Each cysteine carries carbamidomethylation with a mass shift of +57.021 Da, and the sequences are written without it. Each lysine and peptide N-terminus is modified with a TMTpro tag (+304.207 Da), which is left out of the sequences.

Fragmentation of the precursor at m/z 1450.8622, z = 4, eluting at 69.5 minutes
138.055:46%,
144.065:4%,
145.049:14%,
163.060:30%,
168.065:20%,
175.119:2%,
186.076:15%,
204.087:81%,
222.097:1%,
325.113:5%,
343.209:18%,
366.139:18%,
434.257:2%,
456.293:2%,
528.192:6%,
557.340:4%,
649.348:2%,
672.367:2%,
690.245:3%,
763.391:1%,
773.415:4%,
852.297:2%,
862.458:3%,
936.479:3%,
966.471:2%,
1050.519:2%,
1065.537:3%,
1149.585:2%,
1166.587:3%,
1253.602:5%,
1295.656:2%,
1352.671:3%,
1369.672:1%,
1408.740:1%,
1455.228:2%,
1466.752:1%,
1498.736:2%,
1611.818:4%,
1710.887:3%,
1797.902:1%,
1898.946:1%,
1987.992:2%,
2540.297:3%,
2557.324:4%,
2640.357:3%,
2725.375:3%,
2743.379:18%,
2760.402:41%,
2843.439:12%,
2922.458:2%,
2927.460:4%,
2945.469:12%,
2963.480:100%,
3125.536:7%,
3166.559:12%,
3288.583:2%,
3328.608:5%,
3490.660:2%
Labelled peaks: y1 175.12; y3 343.21; y4 456.29; y5 557.34; y6 672.37; y7 773.42; y8 936.48; y9 1050.52; y10 1149.59; b1 434.26; b4 649.35; b5 763.39; b6 862.46; b10 1295.66; b11 1408.74; HexNAc fragment 138.06; HexNAc fragment 144.07; HexNAc-2H2O 168.07; HexNAc-H2O 186.08; HexNAc 204.09; HexHexNAc 366.14; Hex2HexNAc 528.19; Y0 2557.32; Y1 2760.40; Y2 2963.48; Y3 3125.54
Call: ESGANVTGFQLVNYTDTIPAR, glycosylated (about 3243 Da of glycan, composition uncertain), probable, 90%

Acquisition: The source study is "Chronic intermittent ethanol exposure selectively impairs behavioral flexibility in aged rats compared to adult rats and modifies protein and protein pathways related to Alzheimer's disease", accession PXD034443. The sample was obtained from Rattus norvegicus. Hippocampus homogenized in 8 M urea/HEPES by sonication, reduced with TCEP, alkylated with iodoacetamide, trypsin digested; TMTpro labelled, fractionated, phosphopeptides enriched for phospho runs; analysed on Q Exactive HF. Proteolytic enzyme: trypsin. MS/MS acquired on Q Exactive HF.